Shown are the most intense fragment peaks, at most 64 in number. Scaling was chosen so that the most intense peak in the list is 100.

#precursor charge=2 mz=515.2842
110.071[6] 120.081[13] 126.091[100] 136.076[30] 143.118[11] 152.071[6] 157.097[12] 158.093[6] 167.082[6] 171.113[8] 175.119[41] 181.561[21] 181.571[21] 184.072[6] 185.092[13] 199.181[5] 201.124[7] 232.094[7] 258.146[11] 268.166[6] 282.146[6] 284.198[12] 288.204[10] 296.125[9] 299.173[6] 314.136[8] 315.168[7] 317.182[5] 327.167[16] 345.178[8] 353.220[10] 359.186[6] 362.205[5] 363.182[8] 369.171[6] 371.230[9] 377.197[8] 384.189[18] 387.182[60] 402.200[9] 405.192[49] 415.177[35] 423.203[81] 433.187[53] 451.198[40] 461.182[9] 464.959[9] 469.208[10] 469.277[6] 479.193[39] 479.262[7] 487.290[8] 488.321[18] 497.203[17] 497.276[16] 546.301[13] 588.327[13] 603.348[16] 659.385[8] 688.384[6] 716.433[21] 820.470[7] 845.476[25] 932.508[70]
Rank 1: PSELDSIIR (prob. 99%)
Matched intensity: 22%
Organism: Saccharomyces cerevisiae
Neutral mass: 1028.554 Da
Interpreted peaks:
110.071[6][unassigned] 120.081[13][unassigned] 126.091[100][unassigned] 136.076[30][unassigned] 143.118[11][unassigned] 152.071[6][unassigned] 157.097[12][a2] 158.093[6][y1-NH3] 167.082[6][b2-H2O] 171.113[8][unassigned] 175.119[41][y1] 181.561[21][unassigned] 181.571[21][unassigned] 184.072[6][unassigned] 185.092[13][b2] 199.181[5][unassigned] 201.124[7][unassigned] 232.094[7][unassigned] 258.146[11][unassigned] 268.166[6][unassigned] 282.146[6][unassigned] 284.198[12][unassigned] 288.204[10][y2] 296.125[9][b3-H2O] 299.173[6][unassigned] 314.136[8][b3] 315.168[7][unassigned] 317.182[5][unassigned] 327.167[16][unassigned] 345.178[8][unassigned] 353.220[10][unassigned] 359.186[6][unassigned] 362.205[5][unassigned] 363.182[8][unassigned] 369.171[6][unassigned] 371.230[9][unassigned] 377.197[8][unassigned] 384.189[18][unassigned] 387.182[60][unassigned] 402.200[9][unassigned] 405.192[49][unassigned] 415.177[35][unassigned] 423.203[81][unassigned] 433.187[53][unassigned] 451.198[40][unassigned] 461.182[9][unassigned] 464.959[9][unassigned] 469.208[10][unassigned] 469.277[6][unassigned] 479.193[39][unassigned] 479.262[7][unassigned] 487.290[8][unassigned] 488.321[18][y4] 497.203[17][unassigned] 497.276[16][unassigned] 546.301[13][unassigned] 588.327[13][unassigned] 603.348[16][y5] 659.385[8][unassigned] 688.384[6][unassigned] 716.433[21][y6] 820.470[7][unassigned] 845.476[25][y7] 932.508[70][y8]

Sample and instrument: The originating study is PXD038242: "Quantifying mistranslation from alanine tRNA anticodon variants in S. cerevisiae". The material is from Saccharomyces cerevisiae. The study measures how much alanine is wrongly incorporated into yeast proteins when cells express one of 57 alanine tRNAs with altered anticodons. Each strain carries a single-copy plasmid with one tRNA variant under doxycycline induction, and the proteome is analysed by LC-MS/MS to detect substitutions of the codon-specified amino acid by alanine. Recorded for this sample: material: cells; medium: medium lacking leucine and uracil. The digest was prepared with trypsin. The spectra come from Orbitrap Eclipse, and fragmentation was by HCD.